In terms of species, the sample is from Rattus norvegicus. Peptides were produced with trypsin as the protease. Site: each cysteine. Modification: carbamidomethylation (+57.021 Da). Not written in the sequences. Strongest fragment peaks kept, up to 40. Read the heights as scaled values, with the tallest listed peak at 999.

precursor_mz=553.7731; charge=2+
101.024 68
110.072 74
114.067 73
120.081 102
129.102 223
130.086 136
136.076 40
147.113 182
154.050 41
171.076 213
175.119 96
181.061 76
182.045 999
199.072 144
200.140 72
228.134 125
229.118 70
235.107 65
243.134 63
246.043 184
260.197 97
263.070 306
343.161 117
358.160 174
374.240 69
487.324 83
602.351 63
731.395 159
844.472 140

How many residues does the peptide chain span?
A total of 9 residues.

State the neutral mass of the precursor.
The neutral mass is 1105.532 Da, from (m/z − 1.00728) × 2.

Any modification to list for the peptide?
Yes, the peptide carries oxidation on M2.

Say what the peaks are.
y1-H2O = 129.102, y1-NH3 = 130.086, y1 = 147.113, b2-CH4SO = 199.072, y2 = 260.197, b2 = 263.070, DLN internal = 343.161, LED internal = 358.160, y3 = 374.240, y4 = 487.324, y5 = 602.351, y6 = 731.395, y7 = 844.472

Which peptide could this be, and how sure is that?
DM(ox)LEDLNIK
Chance of being right: 99%

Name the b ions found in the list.
b2.

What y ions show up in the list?
y1, y2, y3, y4, y5, y6 and y7.

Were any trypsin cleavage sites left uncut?
There are none.

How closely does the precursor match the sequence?
We calculate m/z 553.7735, so the error is -0.8 ppm.